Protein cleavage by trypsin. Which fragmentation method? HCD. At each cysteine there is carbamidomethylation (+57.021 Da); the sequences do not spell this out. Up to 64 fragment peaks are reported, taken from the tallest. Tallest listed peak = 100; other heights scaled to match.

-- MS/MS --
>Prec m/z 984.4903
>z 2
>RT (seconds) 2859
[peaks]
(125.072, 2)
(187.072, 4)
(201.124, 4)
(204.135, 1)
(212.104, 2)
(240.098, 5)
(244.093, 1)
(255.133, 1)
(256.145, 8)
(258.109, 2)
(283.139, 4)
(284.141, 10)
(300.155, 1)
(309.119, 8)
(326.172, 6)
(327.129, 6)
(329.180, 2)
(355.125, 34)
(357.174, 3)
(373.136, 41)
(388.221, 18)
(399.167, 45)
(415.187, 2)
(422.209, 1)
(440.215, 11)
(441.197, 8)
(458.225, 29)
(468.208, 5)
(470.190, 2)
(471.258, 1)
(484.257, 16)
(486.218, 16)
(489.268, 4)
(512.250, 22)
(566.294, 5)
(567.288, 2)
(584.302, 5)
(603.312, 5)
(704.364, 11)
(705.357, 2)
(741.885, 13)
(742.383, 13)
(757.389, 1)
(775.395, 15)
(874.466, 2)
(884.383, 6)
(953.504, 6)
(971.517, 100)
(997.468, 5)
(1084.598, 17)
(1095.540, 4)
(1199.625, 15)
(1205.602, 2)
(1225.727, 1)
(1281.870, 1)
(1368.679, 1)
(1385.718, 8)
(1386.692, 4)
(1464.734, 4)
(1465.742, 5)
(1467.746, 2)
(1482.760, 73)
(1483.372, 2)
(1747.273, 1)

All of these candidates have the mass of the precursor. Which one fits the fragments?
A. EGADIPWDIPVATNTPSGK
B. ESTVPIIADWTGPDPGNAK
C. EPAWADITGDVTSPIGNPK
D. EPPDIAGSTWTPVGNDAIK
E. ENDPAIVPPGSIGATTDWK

The answer is A, EGADIPWDIPVATNTPSGK. Compare the matched b and y ions: 19 for A, 0 for B, 0 for C, 0 for D and 1 for E.

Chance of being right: 99%
Peaks accounted for:
  187.07 b2
  204.14 y2
  240.10 b3-H2O
  244.09 internal GAD
  256.15 internal PW-CO
  258.11 b3
  284.14 internal PW
  300.16 internal ADI
  326.17 internal DIP
  355.13 b4-H2O
  373.14 b4
  388.22 y4
  399.17 internal PWD
  458.23 a5
  468.21 b5-H2O
  471.26 y5-H2O
  486.22 b5
  489.27 y5
  512.25 internal DIPW
  584.30 internal PVATNT
  603.31 y6
  704.36 y7
  741.89 y14++
  742.38 y14++ iso1
  757.39 y8-H2O
  775.40 y8
  874.47 y9
  884.38 b8
  953.50 y10-H2O
  971.52 y10
  997.47 b9
  1084.60 y11
  1199.63 y12
  1368.68 y13-NH3
  1385.72 y13
  1465.74 y14-NH3
  1482.76 y14